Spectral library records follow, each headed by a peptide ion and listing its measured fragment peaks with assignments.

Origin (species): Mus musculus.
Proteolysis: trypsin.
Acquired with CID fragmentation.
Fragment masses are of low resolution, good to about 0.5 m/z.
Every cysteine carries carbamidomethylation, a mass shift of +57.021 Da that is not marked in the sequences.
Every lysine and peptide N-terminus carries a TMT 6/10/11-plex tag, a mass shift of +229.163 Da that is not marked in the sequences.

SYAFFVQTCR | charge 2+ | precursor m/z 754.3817
376.2 <4>
433.4 <3>
447.2 <3>
480.1 <2> = b2
551.2 <4> = b3
564.0 <2> = y4
610.2 <3>
663.1 <3> = y5
676.8 <2>
690.1 <2>
694.8 <4>
698.1 <5> = b4
701.0 <6>
708.6 <4>
709.8 <2>
719.0 <4>
719.8 <2>
722.2 <8>
723.4 <9>
724.4 <2>
726.0 <2>
727.9 <13>
729.6 <4>
733.1 <100>
736.3 <5>
737.1 <7>
738.1 <2>
739.2 <10>
740.3 <2>
741.6 <3>
742.6 <6>
743.8 <2>
745.3 <20> = prec-H2O^2
746.3 <3>
748.0 <2>
785.3 <4>
790.0 <3>
805.0 <2>
806.9 <2>
810.1 <4> = y6
821.8 <3>
826.7 <2>
845.2 <6> = b5
846.4 <4> = b5 M+1
861.5 <5>
880.6 <2>
886.9 <2>
898.4 <3>
944.3 <5> = b6
957.2 <2> = y7
1028.3 <5> = y8
1051.3 <2>
1052.2 <2>
1072.3 <6> = b7
1132.5 <2>
1191.4 <4> = y9
1278.5 <4>
1333.6 <2>
1349.5 <2>
1350.6 <5>
1351.6 <6>
1352.5 <3>
1353.6 <6>
1354.7 <3>
Conf.: secure

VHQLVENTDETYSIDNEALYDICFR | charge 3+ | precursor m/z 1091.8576
482.1 <23> = y3
595.2 <11> = y4
633.5 <7> = b9^2
698.3 <13>
710.0 <36> = y5
711.1 <18> = y5 M+1
739.6 <21>
748.2 <7> = b11^2
748.9 <9>
807.2 <7>
821.3 <13>
830.2 <7> = b12^2
864.1 <9>
864.8 <14>
873.1 <21> = y6
873.8 <28> = b13^2
874.4 <11>
875.3 <12>
920.8 <15> = b14-H2O^2
921.5 <21>
930.2 <7> = b14^2
987.9 <37> = b15^2
998.7 <8>
1021.9 <9>
1038.7 <7>
1039.6 <10>
1040.4 <13>
1045.3 <9>
1049.5 <7> = b7
1052.3 <7>
1057.0 <26>
1058.0 <17>
1059.4 <7>
1060.3 <11>
1064.6 <10>
1066.0 <26>
1071.9 <15>
1080.6 <9>
1109.3 <36> = b17^2
1135.4 <6> = b18-H2O^2
1144.1 <13>
1144.8 <21> = b18^2
1145.4 <23>
1187.2 <7>
1193.1 <8>
1201.1 <41> = b19^2
1201.8 <30>
1202.6 <16>
1265.4 <11> = b9
1283.3 <100>
1284.9 <7>
1301.3 <9>
1340.4 <11> = y22^2 or b21^2
1341.1 <19>
1388.6 <9>
1397.2 <48> = b22^2
1398.0 <23>
1415.3 <14> = y11
1416.2 <16>
1417.2 <14>
1477.2 <13>
1551.1 <18>
1616.5 <14>
1617.4 <7>
Conf.: secure